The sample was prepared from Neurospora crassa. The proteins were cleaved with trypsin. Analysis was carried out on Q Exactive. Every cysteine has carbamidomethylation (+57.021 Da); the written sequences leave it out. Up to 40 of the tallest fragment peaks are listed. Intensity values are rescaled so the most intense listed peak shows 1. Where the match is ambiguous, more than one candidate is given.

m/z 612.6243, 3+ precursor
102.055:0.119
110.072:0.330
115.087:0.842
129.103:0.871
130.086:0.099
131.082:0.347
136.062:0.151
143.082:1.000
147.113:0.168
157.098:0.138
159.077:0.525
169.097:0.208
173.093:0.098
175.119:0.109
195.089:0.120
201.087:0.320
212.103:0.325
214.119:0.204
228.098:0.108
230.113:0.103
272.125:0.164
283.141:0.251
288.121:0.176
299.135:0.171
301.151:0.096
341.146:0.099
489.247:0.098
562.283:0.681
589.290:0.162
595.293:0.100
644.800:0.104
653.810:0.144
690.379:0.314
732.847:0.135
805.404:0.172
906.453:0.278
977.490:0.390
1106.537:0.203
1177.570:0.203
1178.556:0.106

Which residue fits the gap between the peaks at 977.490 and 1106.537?
The interval measures 129.047 and matches glutamate (E), residue mass 129.043.

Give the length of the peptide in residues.
The peptide is 20 residues long.

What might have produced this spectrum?
AAASASAEAEATDKPSGSSK - secure

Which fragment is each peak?
143.082 is b2, 129.103 is y1-H2O, 115.087 is a2, 562.283 is y6, 159.077 is internal-AS, 977.490 is y10, 131.082 is internal-AS-CO, 212.103 is internal-AAS-H2O, 201.087 is internal-AE, 690.379 is y7, 906.453 is y9, 283.141 is b4-H2O, 214.119 is b3, 1177.570 is y12, 1106.537 is y11, 288.121 is internal-SAE, 805.404 is y8, 147.113 is y1, 272.125 is internal-AEA, 589.290 is y12++, 653.810 is y13++, 732.847 is y15++, 102.055 is imm(E), 644.800 is y13-H2O++, 230.113 is internal-AAS, 130.086 is y1-NH3, 173.093 is internal-AT, 489.247 is y10++, 301.151 is b4

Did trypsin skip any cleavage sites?
None.

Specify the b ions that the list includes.
b2, b3 and b4.

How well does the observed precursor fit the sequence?
Using the theoretical m/z of 612.6254, one obtains an error of -1.8 ppm.